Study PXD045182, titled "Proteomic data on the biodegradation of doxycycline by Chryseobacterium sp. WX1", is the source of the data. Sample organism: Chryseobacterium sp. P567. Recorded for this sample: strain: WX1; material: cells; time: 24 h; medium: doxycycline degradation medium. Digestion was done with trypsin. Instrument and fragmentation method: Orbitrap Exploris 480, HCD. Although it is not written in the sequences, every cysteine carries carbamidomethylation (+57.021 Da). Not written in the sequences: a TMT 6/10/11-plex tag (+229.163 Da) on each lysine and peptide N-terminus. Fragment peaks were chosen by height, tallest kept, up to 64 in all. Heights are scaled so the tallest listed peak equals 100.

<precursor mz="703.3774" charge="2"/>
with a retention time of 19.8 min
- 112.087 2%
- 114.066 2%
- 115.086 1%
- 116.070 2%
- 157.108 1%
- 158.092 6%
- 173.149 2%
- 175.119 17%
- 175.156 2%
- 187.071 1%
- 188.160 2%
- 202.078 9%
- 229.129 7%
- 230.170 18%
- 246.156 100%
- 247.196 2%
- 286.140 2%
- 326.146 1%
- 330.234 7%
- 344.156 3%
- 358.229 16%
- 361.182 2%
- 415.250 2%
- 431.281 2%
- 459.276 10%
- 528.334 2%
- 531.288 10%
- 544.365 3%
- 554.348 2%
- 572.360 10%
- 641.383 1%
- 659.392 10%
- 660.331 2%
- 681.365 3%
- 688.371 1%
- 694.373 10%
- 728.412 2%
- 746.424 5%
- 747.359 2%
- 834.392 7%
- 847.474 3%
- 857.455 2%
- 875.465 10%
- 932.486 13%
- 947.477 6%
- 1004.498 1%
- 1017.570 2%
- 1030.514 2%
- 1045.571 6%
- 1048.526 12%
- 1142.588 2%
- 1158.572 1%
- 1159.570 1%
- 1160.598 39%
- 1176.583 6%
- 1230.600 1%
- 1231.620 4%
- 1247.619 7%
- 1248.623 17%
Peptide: QTLSSEGLDAR (confidence 99%)
Theoretical neutral mass: 1404.7412 Da; Residues the ladder does not order: none
Peak identities: Imm-R-NH3 = 112.087, y1-H2O = 157.108, y1-NH3 = 158.092, y1 = 175.119, EG internal = 187.071, y2-NH3 = 229.129, cleaved tag = 230.170, y2 = 246.156, GLD internal = 286.140, a1 = 330.234, y3-NH3 = 344.156, b1 = 358.229, y3 = 361.182, a2 = 431.281, b2 = 459.276, y5 = 531.288, a3 = 544.365, b3-H2O = 554.348, b3 = 572.360, b4-H2O = 641.383, b4 = 659.392, y6 = 660.331, precursor-H2O++ = 694.373, b5-H2O = 728.412, b5 = 746.424, y7 = 747.359, y8 = 834.392, a6 = 847.474, b6-H2O = 857.455, b6 = 875.465, b7 = 932.486, y9 = 947.477, a8 = 1017.570, y10-H2O = 1030.514, b8 = 1045.571, y10 = 1048.526, b9-H2O = 1142.588, b9 = 1160.598